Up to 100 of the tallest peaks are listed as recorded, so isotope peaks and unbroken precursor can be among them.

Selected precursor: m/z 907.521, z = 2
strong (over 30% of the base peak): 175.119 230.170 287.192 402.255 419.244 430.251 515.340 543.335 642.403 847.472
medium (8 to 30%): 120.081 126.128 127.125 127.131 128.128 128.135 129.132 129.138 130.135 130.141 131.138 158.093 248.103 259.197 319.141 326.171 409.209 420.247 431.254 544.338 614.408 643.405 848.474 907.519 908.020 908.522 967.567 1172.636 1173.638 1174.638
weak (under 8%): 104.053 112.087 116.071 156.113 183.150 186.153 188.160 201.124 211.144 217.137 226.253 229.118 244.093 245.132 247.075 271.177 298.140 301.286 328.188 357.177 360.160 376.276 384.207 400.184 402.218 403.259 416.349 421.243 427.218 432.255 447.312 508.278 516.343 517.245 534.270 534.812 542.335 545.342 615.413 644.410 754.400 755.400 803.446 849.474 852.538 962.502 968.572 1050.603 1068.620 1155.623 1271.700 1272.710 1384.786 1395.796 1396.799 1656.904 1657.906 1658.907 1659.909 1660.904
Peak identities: 175.119 [y1]; 419.244 [y3]; 534.270 [y4]; 847.472 [y7]; 962.502 [y8]; 1172.636 [y10]; 1271.700 [y11]; 1384.786 [y12]; 287.192 [b1]; 430.251 [b2]; 543.335 [b3]; 642.403 [b4]; 852.538 [b6]; 967.567 [b7]; 1068.620 [b8]; 1395.796 [b11]; 158.093 [y1-17]; 271.177 [y2-17]; 402.218 [y3-17]; 517.245 [y4-17]; 1050.603 [b8-18]; 259.197 [a1]; 402.255 [a2]; 515.340 [a3]; 614.408 [a4]; 907.519 [precursor^2]; 183.150 [int PL-28]; 201.124 [int TV]; 211.144 [int PL]; 217.137 [int ML-28]; 229.118 [int LD]; 245.132 [int ML]; 247.075 [int DM]; 326.171 [int PLD]; 328.188 [int VLD]; 360.160 [int LDM]; 427.218 [int PLDT]; 104.053 [imm. M]; 112.087 [imm. R-17]; 230.170 [intact tag]; 126.128 [reporter ion]; 127.125 [reporter ion]; 127.131 [reporter ion]; 128.128 [reporter ion]; 128.135 [reporter ion]; 129.132 [reporter ion]; 129.138 [reporter ion]; 130.135 [reporter ion]; 130.141 [reporter ion]; 131.138 [reporter ion]; 403.259 [a2+i]; 420.247 [y3+i]; 431.254 [b2+i]; 432.255 [b2+2i]; 516.343 [a3+i]; 544.338 [b3+i]; 545.342 [b3+2i]; 615.413 [a4+i]; 643.405 [b4+i]; 644.410 [b4+2i]; 848.474 [y7+i]; 849.474 [y7+2i]; 908.020 [precursor^2+i]; 908.522 [precursor^2+2i]; 968.572 [b7+i]; 1173.638 [y10+i]; 1174.638 [y10+2i]; 1272.710 [y11+i]; 1396.799 [b11+i]
Peptide: [TMT6plex]-GE[Methyl]LVPLDTVLDMLR
Probability: 0.90
Modified residues: a TMT 6/10/11-plex tag on the N-terminus and methylation on E2 | Monoisotopic mass: 1813.0222 Da | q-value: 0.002 | Source protein: Adenylate kinase isoenzyme 1 (Ak1, Q9R0Y5) | Species: Mus musculus

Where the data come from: The sample derives from Mus musculus. Sample conditions: strain: C57BL/6 background; material: tibialis anterior muscle; health: mixed: healthy and Duchenne muscular dystrophy models; multiplexed genotypes: wild type, mdx, mdx52 (3 mice each); fraction: IEF fraction 28. The digestion used trypsin. MS/MS on Q Exactive, fragmentation by HCD.